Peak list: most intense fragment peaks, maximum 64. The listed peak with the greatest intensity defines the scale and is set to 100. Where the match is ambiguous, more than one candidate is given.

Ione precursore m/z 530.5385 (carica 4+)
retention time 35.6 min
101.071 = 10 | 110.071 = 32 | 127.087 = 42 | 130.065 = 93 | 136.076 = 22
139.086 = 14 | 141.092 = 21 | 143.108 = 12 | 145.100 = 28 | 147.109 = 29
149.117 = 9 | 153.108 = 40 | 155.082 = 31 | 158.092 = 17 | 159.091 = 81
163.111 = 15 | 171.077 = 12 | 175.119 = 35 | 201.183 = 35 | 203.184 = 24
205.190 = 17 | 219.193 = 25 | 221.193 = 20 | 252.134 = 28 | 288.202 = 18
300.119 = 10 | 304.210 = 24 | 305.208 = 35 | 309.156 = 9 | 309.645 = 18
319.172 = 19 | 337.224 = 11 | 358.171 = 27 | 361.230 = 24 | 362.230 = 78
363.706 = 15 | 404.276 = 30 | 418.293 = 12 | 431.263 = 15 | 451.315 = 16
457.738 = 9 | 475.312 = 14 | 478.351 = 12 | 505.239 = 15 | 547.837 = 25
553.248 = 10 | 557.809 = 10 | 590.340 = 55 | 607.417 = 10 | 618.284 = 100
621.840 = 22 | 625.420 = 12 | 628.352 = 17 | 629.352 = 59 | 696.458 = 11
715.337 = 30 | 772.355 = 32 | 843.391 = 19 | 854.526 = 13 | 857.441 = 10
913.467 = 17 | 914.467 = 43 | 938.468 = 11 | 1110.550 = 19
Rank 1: (itraq8)-VADWTGATYQDK(itraq8)R, secure, 99%
Theoretical neutral mass: 2118.1319 Da | Precursor error: -3.3 ppm | Matched intensity: 22% | Bond coverage: 7 of 12 | From protein: Eukaryotic translation initiation factor 3 subunit D (EIF3D, A0A452EBA0) | Organism: Capra hircus | Precursor neutral mass: 2118.125 Da | Order not fixed by the main ion series: W4-T5, G6-A7, T8-D11
Peak annotations:
- Q immonium, 101.071
- Y immonium, 136.076
- y1-NH3, 158.092
- W immonium, 159.091
- y1, 175.119
- y2^2, 304.210
- cleaved tag, 305.208
- b1, 404.276
- b2, 475.312
- y6^2, 557.809
- b3, 590.340
- y2, 607.417
- y8^2, 621.840

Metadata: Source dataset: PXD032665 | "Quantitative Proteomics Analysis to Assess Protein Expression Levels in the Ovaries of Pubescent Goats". The origin of the sample is Capra hircus. Sample details: strain: Anhui white goat; material: ovary; itraq mix: prepubertal and pubertal ovaries. For digestion, trypsin was used. Which instrument? Q Exactive HF.